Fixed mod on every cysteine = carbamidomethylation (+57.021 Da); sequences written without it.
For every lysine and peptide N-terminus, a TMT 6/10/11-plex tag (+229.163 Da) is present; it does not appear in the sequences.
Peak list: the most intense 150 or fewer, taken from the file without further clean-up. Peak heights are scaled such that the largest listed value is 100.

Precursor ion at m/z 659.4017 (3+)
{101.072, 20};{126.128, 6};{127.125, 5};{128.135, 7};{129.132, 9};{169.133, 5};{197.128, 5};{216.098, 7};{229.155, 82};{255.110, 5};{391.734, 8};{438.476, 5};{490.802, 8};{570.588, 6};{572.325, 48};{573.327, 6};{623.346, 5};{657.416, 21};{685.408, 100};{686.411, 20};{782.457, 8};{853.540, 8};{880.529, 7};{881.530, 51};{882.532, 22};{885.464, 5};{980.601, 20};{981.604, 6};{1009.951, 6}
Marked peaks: 229.155 is y2 +PL, 572.325 is b3 +DLN, 685.408 is b4 +L, 782.457 is b5 +P, 881.530 is b6 +V, 980.601 is b7 +V, 657.416 is a4, 853.540 is a6, 169.133 is internal PV-CO, 197.128 is internal PV, 216.098 is internal SQ, 101.072 is Q immonium, 126.128 is reporter, 127.125 is reporter, 128.135 is reporter, 129.132 is reporter, 573.327 is b3 isotope, 686.411 is b4 isotope, 882.532 is b6 isotope, 981.604 is b7 isotope
Candidate: DLNLPVVGSQIVGLIPL
Conf.: 90%
Mods: only the fixed ones
Molecular formula: C89[13C]4H159N20[15N]O25
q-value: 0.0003
Protein match: Formimidoyltransferase-cyclodeaminase (ftcd, A0A8M1PIL2)
Residues: 259-275
Neutral mass: 1975.183 Da
Specificity: one end was not made by the enzyme
Order not fixed by the main ion series: D1-N3, G8-I15, P16-L17

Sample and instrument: Material from Danio rerio was analysed. The sample: material: liver; time: 21 days exposure. Peptides were generated by digestion with trypsin. The experiment used Q Exactive as its mass spectrometer.